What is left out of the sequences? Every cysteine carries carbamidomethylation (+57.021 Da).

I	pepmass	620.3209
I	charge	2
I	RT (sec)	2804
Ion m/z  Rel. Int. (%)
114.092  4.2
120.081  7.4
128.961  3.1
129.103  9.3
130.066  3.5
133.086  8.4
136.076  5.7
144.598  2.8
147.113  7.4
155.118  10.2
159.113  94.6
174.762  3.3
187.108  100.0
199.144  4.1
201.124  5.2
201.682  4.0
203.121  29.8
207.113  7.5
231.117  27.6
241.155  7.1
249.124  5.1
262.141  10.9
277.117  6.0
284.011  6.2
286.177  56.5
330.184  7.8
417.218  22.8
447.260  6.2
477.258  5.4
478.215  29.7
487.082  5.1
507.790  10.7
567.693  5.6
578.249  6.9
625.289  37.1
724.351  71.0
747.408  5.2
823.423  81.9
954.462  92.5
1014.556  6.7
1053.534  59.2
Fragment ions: 147.113 [y1], 262.141 [y2], 478.215 [y4], 625.289 [y5], 724.351 [y6], 823.423 [y7], 954.462 [y8], 1053.534 [y9], 187.108 [b2], 286.177 [b3], 417.218 [b4], 129.103 [y1-H2O], 159.113 [a2], 199.144 [internal-VV], 203.121 [internal-VM-CO], 231.117 [internal-VM], 330.184 [internal-VVM], 477.258 [internal-MVVF], 120.081 [imm. F]
Peptide candidates: {"SVVMVVFSEDK": "99%"}
Error: +4.5 ppm | Protein match: Grainyhead-like protein 2 homolog (GRHL2, Q6ISB3) | Residues: 298-308 | Measured neutral mass: 1238.627 Da | Order not fixed by the main ion series: S1-V2, S8-E9

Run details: Biological source: Homo sapiens. Cleaved with trypsin. Acquired with HCD fragmentation.